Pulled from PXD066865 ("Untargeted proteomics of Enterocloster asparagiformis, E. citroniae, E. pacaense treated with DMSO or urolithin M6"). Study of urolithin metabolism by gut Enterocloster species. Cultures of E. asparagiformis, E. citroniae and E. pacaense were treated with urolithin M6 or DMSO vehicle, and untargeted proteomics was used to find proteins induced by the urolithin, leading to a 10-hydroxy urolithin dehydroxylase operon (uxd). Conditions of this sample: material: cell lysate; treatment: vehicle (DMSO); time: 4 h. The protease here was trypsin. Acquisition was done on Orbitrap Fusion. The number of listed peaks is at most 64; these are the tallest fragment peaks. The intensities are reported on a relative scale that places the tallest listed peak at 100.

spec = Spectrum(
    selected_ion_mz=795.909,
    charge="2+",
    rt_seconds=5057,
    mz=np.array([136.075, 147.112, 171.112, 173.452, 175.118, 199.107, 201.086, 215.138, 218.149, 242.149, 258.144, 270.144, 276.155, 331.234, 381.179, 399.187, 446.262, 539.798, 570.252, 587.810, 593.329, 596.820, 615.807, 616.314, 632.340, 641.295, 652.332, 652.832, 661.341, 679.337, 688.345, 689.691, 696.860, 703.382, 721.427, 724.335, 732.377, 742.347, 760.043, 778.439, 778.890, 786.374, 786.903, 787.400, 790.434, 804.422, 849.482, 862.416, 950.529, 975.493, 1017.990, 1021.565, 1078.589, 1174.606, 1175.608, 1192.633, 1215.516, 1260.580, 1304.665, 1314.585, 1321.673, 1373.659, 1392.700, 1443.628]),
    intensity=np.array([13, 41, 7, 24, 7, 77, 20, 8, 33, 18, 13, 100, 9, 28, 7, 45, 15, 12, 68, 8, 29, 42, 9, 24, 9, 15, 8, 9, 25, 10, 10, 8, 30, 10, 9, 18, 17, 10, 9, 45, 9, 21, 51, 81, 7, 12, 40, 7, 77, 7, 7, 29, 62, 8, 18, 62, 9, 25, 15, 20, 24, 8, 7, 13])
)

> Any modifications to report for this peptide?
Yes. What should be reported: formylation on the N-terminus.

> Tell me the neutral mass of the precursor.
1589.803 Da, calculated as (m/z − 1.00728) × 2.

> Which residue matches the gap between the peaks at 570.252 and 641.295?
Spacing 71.043 -> alanine (A), residue mass 71.037.

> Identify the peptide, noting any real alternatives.
[+27.9949]-VAAENGATAGKFDLAK [0.90]

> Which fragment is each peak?
y1 at 147.112, y2 at 218.149, y3 at 331.234, y4 at 446.262, y5 at 593.329, y6 at 721.427, y7 at 778.439, y8 at 849.482, y9 at 950.529, y10 at 1021.565, y11 at 1078.589, y11^2+ at 539.798, y12 at 1192.633, y12^2+ at 596.820, y13 at 1321.673, y13^2+ at 661.341, y14 at 1392.700, y14^2+ at 696.860, y15^2+ at 732.377, b2 at 199.107, b3 at 270.144, b4 at 399.187, b6 at 570.252, b7 at 641.295, b13 at 1260.580, b14 at 1373.659, y12-NH3 at 1175.608, y12-H2O^2+ at 587.810, y13-H2O^2+ at 652.332, y13-NH3^2+ at 652.832, y14-NH3^2+ at 688.345, b4-H2O at 381.179, a2 at 171.112, a3 at 242.149, prec-H2O^2+ at 786.903, prec-NH3^2+ at 787.400, internal-AE at 201.086

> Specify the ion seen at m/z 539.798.
m/z 539.798 is due to y11^2+, that is, the last 11 residues (GATAGKFDLAK), charge 2+.

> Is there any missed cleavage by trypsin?
Uncut after K11; total 1.

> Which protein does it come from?
NADH peroxidase (ABID13_001889, A0A3E2VDV0, Enterocloster citroniae), residues 129 to 144 (other genes whose proteins hold it: 5).

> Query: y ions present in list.
y1, y2, y3, y4, y5, y6, y7, y8, y9, y10, y11, y12, y13, y14 and y15.